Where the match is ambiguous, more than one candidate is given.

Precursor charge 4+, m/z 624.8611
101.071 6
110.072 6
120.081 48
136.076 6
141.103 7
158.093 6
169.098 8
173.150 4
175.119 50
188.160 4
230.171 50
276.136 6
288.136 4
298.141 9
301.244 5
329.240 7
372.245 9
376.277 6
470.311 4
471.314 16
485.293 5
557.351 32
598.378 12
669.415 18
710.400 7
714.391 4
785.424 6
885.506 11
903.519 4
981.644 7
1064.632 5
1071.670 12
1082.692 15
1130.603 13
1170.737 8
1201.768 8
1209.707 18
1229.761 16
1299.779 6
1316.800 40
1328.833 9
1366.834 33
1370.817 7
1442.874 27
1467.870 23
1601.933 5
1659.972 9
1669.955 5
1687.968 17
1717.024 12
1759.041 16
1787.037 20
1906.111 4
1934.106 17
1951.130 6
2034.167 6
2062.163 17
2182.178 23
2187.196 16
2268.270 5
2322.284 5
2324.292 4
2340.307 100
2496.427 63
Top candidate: [+229.1629]-GYSK[+229.1629]K[+229.1629]DFSSVFQFLR (probable, 90%)
Mods: a TMT 6/10/11-plex tag on the N-terminus, a TMT 6/10/11-plex tag on K4 and a TMT 6/10/11-plex tag on K5
Calculated monoisotopic mass: 2495.4145 Da
Error: +0.3 ppm
Intensity explained: 42%
Backbone bonds with an ion: 6 of 14
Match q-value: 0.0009
Source protein: 3-hydroxyisobutyrate dehydrogenase, mitochondrial (HIBADH, P31937)
Taxon: Homo sapiens
Interpreted peaks: 175.12: y1+, 710.40: y5+, 1130.60: y9+, 1366.83: b6+, 1687.97: b9+, 1787.04: b10+, 1934.11: b11+, 2062.16: b12+, 158.09: y1-NH3+, 1669.96: b9-H2O+, 885.51: b10-NH3++, 1659.97: a9+, 1759.04: a10+, 1906.11: a11+, 2034.17: a12+, 2496.43: parent+, 101.07: immonium Q, 120.08: immonium F, 136.08: immonium Y, 230.17: cleaved tag

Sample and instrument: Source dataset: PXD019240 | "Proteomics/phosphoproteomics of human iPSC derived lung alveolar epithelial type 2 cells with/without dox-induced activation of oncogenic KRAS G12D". The sample comes from Homo sapiens. Recorded for this sample: strain: iPSC line with NKX2-1 GFP and SFTPC tdTomato reporters; material: iPSC-derived alveolar epithelial type 2 cells; genotype: doxycycline-inducible KRAS G12D in AAVS1; extract: whole proteome; tmt mix: doxycycline vs vehicle. Proteins were cut into peptides with trypsin. Data were collected on Q Exactive HF-X. Fragment m/z values are singly charged equivalents where a charge could be assigned, and as recorded otherwise.